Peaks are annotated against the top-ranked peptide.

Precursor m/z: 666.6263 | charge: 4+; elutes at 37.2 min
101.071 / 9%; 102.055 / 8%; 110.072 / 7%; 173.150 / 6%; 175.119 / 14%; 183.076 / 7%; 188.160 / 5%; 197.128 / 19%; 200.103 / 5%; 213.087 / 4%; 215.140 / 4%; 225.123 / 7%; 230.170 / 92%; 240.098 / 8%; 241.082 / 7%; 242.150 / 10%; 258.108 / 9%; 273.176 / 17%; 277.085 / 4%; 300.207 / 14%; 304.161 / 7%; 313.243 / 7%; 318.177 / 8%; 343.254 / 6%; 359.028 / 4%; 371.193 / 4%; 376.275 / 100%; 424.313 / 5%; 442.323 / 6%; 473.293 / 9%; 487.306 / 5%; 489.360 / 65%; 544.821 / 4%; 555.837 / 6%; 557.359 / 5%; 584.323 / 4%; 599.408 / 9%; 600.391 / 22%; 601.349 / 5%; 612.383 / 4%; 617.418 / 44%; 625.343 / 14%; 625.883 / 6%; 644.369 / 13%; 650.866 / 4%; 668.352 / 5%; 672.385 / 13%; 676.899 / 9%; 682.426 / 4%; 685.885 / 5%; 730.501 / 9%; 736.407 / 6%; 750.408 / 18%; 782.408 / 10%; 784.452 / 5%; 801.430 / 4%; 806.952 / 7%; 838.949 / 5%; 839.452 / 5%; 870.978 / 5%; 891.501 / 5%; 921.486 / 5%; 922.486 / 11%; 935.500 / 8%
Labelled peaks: 376.275 -> y1; 489.360 -> y2; 617.418 -> y3; 730.501 -> y4; 200.103 -> b2; 557.359 -> b3; 672.385 -> b4; 801.430 -> b5; 644.369 -> b7 2+; 782.408 -> b9 2+; 838.949 -> b10 2+; 599.408 -> y3-H2O; 600.391 -> y3-NH3; 183.076 -> b2-NH3; 371.193 -> int(EIQ); 601.349 -> int(QK[TMT6plex]D); 101.071 -> Imm-Q; 102.055 -> Imm-E; 230.170 -> intact tag; 839.452 -> b10 2+ M+1
Likeliest peptide: AQK[TMT6plex]DEEK[TMT6plex]M[Oxidation]EIQEIQLK[TMT6plex]
Confidence in the match: confident, 99%
Cleavages seen: 11 of 15; Protein match: Tropomyosin alpha-1 chain (Tpm1, P58771); Protein positions: 134-149; Species: Mus musculus

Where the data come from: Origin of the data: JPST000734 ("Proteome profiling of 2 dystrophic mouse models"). Biological source: Mus musculus. The sample: strain: C57BL/6 background; material: tibialis anterior muscle; health: mixed: healthy and Duchenne muscular dystrophy models; multiplexed genotypes: wild type, mdx, mdx52 (3 mice each); fraction: IEF fraction 57. Protease for the digest: trypsin. Acquisition: HCD on Q Exactive.